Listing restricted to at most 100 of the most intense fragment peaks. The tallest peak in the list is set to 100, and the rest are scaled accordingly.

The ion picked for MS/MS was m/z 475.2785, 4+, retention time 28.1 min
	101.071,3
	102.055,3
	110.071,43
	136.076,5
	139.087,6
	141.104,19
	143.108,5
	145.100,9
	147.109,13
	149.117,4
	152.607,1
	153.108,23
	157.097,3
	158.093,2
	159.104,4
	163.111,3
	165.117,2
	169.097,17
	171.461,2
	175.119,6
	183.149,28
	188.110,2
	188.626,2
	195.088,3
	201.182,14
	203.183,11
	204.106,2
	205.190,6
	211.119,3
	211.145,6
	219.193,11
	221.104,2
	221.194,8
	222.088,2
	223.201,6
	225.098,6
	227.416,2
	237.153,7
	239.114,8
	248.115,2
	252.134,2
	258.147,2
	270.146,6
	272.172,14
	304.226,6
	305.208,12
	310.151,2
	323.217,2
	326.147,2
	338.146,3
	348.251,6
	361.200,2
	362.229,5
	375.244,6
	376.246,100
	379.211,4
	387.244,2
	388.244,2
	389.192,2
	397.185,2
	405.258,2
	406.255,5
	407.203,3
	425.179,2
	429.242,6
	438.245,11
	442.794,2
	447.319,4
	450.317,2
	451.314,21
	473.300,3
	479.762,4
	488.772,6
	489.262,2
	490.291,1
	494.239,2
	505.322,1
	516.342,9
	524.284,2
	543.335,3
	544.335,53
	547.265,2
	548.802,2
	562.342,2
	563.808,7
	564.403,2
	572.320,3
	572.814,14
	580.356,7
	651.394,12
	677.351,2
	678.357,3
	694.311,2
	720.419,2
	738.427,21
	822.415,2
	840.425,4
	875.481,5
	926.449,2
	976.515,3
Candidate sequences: {"(itraq8)-APAPLPATHSAEK(itraq8)": "99%"}
Chemical formula: C71[13C]14H140N22[15N]2O24; Precursor error: -1.8 ppm; Matched intensity: 59%; Backbone bonds with an ion: 11 of 12; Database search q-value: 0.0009; Protein: Putative monooxygenase p33MONOX (KIAA1191, A0A452EIG9)
Annotated peaks: 102.055 (Imm-E), 110.071 (Imm-H), 169.097 (int(PA)), 183.149 (int(PL-CO)), 211.119 (int(TH-CO)), 211.145 (int(PL)), 225.098 (int(HS)), 239.114 (int(TH)), 305.208 (tag ion), 310.151 (int(ATH)), 348.251 (a1+), 361.200 (y4-NH3++), 376.246 (b1+), 407.203 (int(PATH)), 429.242 (y5-H2O++), 438.245 (y5++), 451.314 (y1+), 473.300 (b2+), 479.762 (y6-H2O++), 488.772 (y6++), 516.342 (a3+), 524.284 (y7++), 544.335 (b3+), 562.342 (y2-H2O+), 563.808 (y8-H2O++), 572.814 (y8++), 580.356 (y2+), 651.394 (y3+), 720.419 (y4-H2O+), 738.427 (y4+), 875.481 (y5+), 976.515 (y6+)

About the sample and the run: Organism of origin: Capra hircus. The study compares ovarian protein abundance between prepubertal and pubertal goats of an indigenous breed to find proteins linked to puberty onset. Left ovaries from three prepubertal and three pubertal goats were labelled with iTRAQ, pooled and analysed together by LC-MS/MS. Sample details: strain: Anhui white goat; material: ovary; itraq mix: prepubertal and pubertal ovaries. Enzymatic digestion was performed using trypsin. What were the spectra measured on? Q Exactive HF.